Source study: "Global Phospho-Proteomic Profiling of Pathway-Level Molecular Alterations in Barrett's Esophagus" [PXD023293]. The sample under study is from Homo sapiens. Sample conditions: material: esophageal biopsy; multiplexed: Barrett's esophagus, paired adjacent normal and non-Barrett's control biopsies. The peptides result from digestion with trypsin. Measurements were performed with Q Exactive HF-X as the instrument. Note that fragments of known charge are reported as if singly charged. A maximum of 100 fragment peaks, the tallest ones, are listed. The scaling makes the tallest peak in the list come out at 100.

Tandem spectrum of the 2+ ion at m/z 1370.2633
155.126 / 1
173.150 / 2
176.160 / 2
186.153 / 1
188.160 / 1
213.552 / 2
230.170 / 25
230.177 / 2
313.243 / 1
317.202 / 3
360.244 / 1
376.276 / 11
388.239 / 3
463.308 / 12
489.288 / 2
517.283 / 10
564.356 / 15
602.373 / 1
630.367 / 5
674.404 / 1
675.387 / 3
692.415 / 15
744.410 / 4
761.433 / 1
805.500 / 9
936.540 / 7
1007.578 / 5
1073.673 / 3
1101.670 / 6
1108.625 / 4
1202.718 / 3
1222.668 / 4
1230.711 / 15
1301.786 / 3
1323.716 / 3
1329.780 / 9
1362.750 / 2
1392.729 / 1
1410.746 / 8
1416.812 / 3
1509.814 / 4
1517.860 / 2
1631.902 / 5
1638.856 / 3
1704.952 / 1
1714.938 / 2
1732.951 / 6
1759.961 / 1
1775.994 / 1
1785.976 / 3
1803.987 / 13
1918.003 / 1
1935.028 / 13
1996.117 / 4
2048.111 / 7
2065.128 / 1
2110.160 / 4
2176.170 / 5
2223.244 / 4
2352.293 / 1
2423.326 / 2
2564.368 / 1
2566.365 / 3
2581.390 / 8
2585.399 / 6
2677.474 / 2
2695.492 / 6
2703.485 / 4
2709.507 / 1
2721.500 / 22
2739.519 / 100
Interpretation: (+229.16)-SAELNK(+229.16)EVSTNTAMIQTSK(+229.16) 0.99
Intensity explained: 84%
Protein match: Keratin, type I cytoskeletal 13 (KRT13, P13646)
Protein's organism: Homo sapiens
Observed mass: 2738.512 Da
Order taken from the database: none
Peak annotations: 230.170 -> tag ion | 317.202 -> b1 | 360.244 -> a2 | 376.276 -> y1 | 388.239 -> b2 | 463.308 -> y2 | 489.288 -> a3 | 517.283 -> b3 | 564.356 -> y3 | 602.373 -> a4 | 630.367 -> b4 | 674.404 -> y4-H2O | 675.387 -> y4-NH3 | 692.415 -> y4 | 744.410 -> b5 | 805.500 -> y5 | 936.540 -> y6 | 1007.578 -> y7 | 1073.673 -> a6 | 1101.670 -> b6 | 1108.625 -> y8 | 1202.718 -> a7 | 1222.668 -> y9 | 1230.711 -> b7 | 1301.786 -> a8 | 1323.716 -> y10 | 1329.780 -> b8 | 1392.729 -> y11-H2O | 1410.746 -> y11 | 1416.812 -> b9 | 1509.814 -> y12 | 1517.860 -> b10 | 1631.902 -> b11 | 1638.856 -> y13 | 1704.952 -> a12 | 1714.938 -> b12-H2O | 1732.951 -> b12 | 1775.994 -> a13 | 1785.976 -> b13-H2O | 1803.987 -> b13 | 1918.003 -> b14-NH3 | 1935.028 -> b14 | 1996.117 -> y14 | 2048.111 -> b15 | 2110.160 -> y15 | 2176.170 -> b16 | 2223.244 -> y16 | 2352.293 -> y17 | 2423.326 -> y18 | 2739.519 -> prec